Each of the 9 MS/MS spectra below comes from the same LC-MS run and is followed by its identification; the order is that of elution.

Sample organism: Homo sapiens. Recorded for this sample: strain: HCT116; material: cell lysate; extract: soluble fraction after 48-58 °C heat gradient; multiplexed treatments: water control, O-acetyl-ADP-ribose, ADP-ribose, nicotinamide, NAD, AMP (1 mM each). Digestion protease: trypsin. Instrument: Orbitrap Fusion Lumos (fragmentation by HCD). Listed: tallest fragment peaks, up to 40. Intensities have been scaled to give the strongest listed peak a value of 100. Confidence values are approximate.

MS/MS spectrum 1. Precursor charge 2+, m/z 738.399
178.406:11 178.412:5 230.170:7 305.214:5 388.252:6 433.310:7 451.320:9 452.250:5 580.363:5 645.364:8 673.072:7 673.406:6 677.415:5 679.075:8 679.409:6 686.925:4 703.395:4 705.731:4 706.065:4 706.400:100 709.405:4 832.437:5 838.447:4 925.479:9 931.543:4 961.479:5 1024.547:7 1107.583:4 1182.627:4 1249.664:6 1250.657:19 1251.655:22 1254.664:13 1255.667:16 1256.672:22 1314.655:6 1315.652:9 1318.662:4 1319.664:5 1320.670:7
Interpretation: [+304.2071]-M[+15.9949]VSEEEK[+304.2071] (fairly high)
Peak labels: 451.320 y1 +K[+304.2071]; 580.363 y2 +E; 709.405 y3 +E; 838.447 y4 +E; 925.479 y5 +S; 1024.547 y6 +V; 452.250 b1 +[+304.2071]-M[+15.9949]; 433.310 y1-H2O; 703.395 b4-CH4SO; 832.437 b5-CH4SO; 961.479 b6-CH4SO; 706.400 p-CH4SO(2+); 305.214 whole tag

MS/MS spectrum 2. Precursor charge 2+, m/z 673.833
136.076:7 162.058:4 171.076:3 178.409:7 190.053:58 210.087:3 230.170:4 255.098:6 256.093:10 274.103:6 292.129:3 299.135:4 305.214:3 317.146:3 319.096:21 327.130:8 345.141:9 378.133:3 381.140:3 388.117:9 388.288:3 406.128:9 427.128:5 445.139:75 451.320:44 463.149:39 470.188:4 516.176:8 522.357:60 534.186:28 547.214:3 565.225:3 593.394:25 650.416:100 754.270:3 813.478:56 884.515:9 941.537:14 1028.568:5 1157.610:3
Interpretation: [+42.0106]-M[+15.9949]ESGAYGAAK[+304.2071] (high)
Peak labels: 451.320 y1 +K[+304.2071]; 522.357 y2 +A; 593.394 y3 +A; 650.416 y4 +G; 813.478 y5 +Y; 884.515 y6 +A; 941.537 y7 +G; 1028.568 y8 +S; 1157.610 y9 +E; 190.053 b1 +[+42.0106]-M[+15.9949]; 319.096 b2 +E; 406.128 b3 +S; 463.149 b4 +G; 534.186 b5 +A; 754.270 b7 +YG; 255.098 b2-CH4SO; 388.117 b3-H2O; 445.139 b4-H2O; 470.188 b5-CH4SO; 516.176 b5-H2O; 162.058 a1; 378.133 a3; 256.093 int ESG-H2O; 274.103 int ESG; 292.129 int GAY; 345.141 int ESGA; 136.076 Imm-Y; 305.214 whole tag

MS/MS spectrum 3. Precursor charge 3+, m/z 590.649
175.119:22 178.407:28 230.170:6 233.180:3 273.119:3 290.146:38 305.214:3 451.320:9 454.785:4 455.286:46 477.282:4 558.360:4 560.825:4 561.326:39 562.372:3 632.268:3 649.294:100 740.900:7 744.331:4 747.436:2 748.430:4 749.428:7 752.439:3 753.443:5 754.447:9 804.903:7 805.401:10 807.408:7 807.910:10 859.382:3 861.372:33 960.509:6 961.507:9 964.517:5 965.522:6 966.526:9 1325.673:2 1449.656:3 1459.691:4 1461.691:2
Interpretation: [+304.2071]-K[+304.2071]GDPDPFDDR (fairly high)
Peak labels: 175.119 y1 +R; 290.146 y2 +D; 649.294 y5 +PFD; 861.372 y7 +PD; 455.286 b3(2+) +[+304.2071]-K[+304.2071]GD; 561.326 b5(2+) +PD; 740.900 b8(2+) +PFD; 273.119 y2-NH3; 632.268 y5-NH3; 305.214 whole tag

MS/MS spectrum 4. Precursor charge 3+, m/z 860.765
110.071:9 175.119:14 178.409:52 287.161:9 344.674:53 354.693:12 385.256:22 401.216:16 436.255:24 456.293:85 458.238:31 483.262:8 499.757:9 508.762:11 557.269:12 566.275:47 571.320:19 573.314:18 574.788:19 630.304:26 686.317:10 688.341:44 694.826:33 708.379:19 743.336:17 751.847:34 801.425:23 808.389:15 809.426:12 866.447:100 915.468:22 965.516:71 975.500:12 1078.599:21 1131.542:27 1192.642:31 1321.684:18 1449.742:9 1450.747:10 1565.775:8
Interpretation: [+304.2071]-MHDLNTDQENLVGTHDAPIR (high)
Peak labels: 175.119 y1 +R; 385.256 y3 +PI; 456.293 y4 +A; 571.320 y5 +D; 708.379 y6 +H; 354.693 y6(2+); 809.426 y7 +T; 866.447 y8 +G; 965.516 y9 +V; 483.262 y9(2+); 1078.599 y10 +L; 1192.642 y11 +N; 1321.684 y12 +E; 1449.742 y13 +Q; 436.255 b1 +[+304.2071]-M; 573.314 b2 +H; 287.161 b2(2+); 688.341 b3 +D; 344.674 b3(2+); 801.425 b4 +L; 401.216 b4(2+); 915.468 b5 +N; 458.238 b5(2+); 508.762 b6(2+) +T; 1131.542 b7 +D; 566.275 b7(2+); 630.304 b8(2+) +Q; 694.826 b9(2+) +E; 751.847 b10(2+) +N; 808.389 b11(2+) +L; 499.757 b6-H2O(2+); 557.269 b7-H2O(2+); 686.317 b9-NH3(2+); 743.336 b10-NH3(2+); 110.071 Imm-H; 1450.747 y13 13C

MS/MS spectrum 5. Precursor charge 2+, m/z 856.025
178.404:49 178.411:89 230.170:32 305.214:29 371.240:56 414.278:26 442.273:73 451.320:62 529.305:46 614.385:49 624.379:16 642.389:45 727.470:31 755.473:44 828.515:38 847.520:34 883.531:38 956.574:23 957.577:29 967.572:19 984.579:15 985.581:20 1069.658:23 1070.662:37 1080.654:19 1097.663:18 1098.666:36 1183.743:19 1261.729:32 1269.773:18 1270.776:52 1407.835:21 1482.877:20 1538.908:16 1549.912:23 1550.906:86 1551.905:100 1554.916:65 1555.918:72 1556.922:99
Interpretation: [+304.2071]-HSLLQTLYK[+304.2071] (high)
Peak labels: 451.320 y1 +K[+304.2071]; 614.385 y2 +Y; 727.470 y3 +L; 828.515 y4 +T; 956.574 y5 +Q; 1069.658 y6 +L; 1269.773 y8 +SL; 442.273 b1 +[+304.2071]-H; 529.305 b2 +S; 642.389 b3 +L; 755.473 b4 +L; 883.531 b5 +Q; 984.579 b6 +T; 1097.663 b7 +L; 624.379 b3-H2O; 414.278 a1; 305.214 whole tag

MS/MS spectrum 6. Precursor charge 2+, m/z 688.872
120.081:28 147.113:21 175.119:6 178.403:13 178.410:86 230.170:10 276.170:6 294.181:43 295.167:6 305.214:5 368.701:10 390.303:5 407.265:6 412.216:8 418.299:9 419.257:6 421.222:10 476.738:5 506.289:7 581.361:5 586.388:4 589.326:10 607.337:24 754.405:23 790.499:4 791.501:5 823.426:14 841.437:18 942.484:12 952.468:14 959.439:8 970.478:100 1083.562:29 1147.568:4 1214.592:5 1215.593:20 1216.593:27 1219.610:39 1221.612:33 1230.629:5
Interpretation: [+304.2071]-IYLC[+57.0215]GFSGR (fairly high)
Peak labels: 175.119 y1 +R; 959.439 y8; 418.299 b1 +[+304.2071]-I; 581.361 b2 +Y; 390.303 a1; 120.081 Imm-F; 305.214 whole tag

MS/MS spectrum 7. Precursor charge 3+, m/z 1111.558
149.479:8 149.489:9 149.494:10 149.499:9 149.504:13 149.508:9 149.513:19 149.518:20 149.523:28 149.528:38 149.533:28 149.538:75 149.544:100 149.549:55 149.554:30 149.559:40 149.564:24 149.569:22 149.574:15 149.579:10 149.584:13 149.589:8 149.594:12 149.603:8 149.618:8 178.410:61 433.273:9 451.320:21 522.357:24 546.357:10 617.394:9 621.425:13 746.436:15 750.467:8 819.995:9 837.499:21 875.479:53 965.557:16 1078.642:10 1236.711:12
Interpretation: [+304.2071]-QLAEEPM[+15.9949]DTDQGNSM[+15.9949]LSAIQSEVAK[+304.2071] (high)
Peak labels: 451.320 y1 +K[+304.2071]; 522.357 y2 +A; 621.425 y3 +V; 750.467 y4 +E; 837.499 y5 +S; 965.557 y6 +Q; 1078.642 y7 +I; 1236.711 y9 +SA; 433.273 b1 +[+304.2071]-Q; 546.357 b2 +L; 617.394 b3 +A; 746.436 b4 +E; 875.479 b5 +E

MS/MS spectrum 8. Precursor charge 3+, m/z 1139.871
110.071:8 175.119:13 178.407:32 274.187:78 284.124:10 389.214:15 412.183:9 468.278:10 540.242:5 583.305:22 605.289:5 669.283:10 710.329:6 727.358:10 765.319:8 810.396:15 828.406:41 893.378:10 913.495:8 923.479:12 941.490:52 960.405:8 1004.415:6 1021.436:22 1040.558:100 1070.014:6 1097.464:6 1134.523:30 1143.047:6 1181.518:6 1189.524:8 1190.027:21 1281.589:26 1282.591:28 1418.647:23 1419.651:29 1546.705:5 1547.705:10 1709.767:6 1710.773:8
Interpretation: [+304.2071]-YDGSTIVPGEQGAEYQHFIQQC[+57.0215]TDDVR (high)
Peak labels: 175.119 y1 +R; 274.187 y2 +V; 389.214 y3 +D; 605.289 y5 +TD; 765.319 y6 +C[+57.0215]; 893.378 y7 +Q; 1021.436 y8 +Q; 1134.523 y9 +I; 1281.589 y10 +F; 1418.647 y11 +H; 1546.705 y12 +Q; 1709.767 y13 +Y; 1189.524 y20(2+); 468.278 b1 +[+304.2071]-Y; 583.305 b2 +D; 727.358 b4 +GS; 828.406 b5 +T; 941.490 b6 +I; 1040.558 b7 +V; 1004.415 y8-NH3; 810.396 b5-H2O; 923.479 b6-H2O; 913.495 a6; 284.124 int PGE; 412.183 int PGEQ; 540.242 int PGEQGA; 110.071 Imm-H; 1190.027 y20(2+) 13C; 1282.591 y10 13C; 1419.651 y11 13C; 1547.705 y12 13C; 1710.773 y13 13C

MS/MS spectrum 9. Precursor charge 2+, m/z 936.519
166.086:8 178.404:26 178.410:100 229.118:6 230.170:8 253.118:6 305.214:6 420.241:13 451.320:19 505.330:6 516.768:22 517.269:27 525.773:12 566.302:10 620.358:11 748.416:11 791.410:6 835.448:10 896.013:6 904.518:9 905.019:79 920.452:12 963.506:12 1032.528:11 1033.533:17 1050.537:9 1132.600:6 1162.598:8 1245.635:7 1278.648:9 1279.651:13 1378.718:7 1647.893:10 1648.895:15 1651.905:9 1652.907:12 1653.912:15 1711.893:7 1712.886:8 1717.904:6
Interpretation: [+304.2071]-DLEEEIQM[+15.9949]LK[+304.2071] (fairly high)
Peak labels: 451.320 y1 +K[+304.2071]; 420.241 b1 +[+304.2071]-D; 791.410 b4 +LEE; 920.452 b5 +E; 1033.533 b6 +I; 505.330 a2; 904.518 p-CH4SO(2+); 305.214 whole tag